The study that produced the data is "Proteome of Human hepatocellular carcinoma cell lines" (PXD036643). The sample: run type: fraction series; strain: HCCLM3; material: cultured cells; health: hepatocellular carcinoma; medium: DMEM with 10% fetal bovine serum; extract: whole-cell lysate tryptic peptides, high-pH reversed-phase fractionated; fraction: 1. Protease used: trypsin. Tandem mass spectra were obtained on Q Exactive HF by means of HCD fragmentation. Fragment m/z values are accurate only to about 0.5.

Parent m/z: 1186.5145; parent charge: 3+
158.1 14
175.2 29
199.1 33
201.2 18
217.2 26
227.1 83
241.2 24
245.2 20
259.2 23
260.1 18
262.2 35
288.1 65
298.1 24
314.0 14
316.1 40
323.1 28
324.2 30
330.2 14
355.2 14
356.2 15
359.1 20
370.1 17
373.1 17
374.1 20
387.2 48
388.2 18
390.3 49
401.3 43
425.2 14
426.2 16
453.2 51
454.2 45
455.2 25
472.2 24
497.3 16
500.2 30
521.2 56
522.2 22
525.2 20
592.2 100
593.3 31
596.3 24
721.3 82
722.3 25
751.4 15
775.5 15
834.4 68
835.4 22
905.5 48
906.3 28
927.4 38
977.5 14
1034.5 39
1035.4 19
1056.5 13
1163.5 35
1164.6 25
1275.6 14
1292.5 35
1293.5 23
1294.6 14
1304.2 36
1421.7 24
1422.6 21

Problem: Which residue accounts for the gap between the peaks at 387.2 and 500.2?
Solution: The interval measures 113.0 and matches leucine or isoleucine (L/I), residue mass 113.1.

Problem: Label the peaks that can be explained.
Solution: [(175.2, "y1 +R"), (262.2, "y2 +S"), (390.3, "y3 +Q"), (521.2, "y4 +M"), (592.2, "y5 +A"), (721.3, "y6 +E"), (834.4, "y7 +L"), (905.5, "y8 +A"), (453.2, "y8++"), (1034.5, "y9 +E"), (1163.5, "y10 +E"), (1292.5, "y11 +E"), (1421.7, "y12 +E"), (201.2, "b2 +VT"), (316.1, "b3 +D"), (387.2, "b4 +A"), (500.2, "b5 +L"), (525.2, "b10++"), (158.1, "y1-NH3"), (245.2, "y2-NH3"), (373.1, "y3-NH3"), (298.1, "b3-H2O"), (288.1, "a3"), (472.2, "a5"), (388.2, "b4 isotope"), (522.2, "y4 isotope"), (593.3, "y5 isotope"), (722.3, "y6 isotope"), (835.4, "y7 isotope"), (906.3, "y8 isotope"), (1035.4, "y9 isotope"), (1164.6, "y10 isotope"), (1293.5, "y11 isotope"), (1422.6, "y12 isotope")]

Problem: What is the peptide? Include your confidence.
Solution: VTDALPEPEPPGAMAASEDEEEEEEALEAMQSR (prob. 0.99)

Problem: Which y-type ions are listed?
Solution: y1, y2, y3, y4, y5, y6, y7, y8, y9, y10, y11 and y12.

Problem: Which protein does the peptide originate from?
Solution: Charged multivesicular body protein 3 (CHMP3, Q9Y3E7), residues 184 to 216.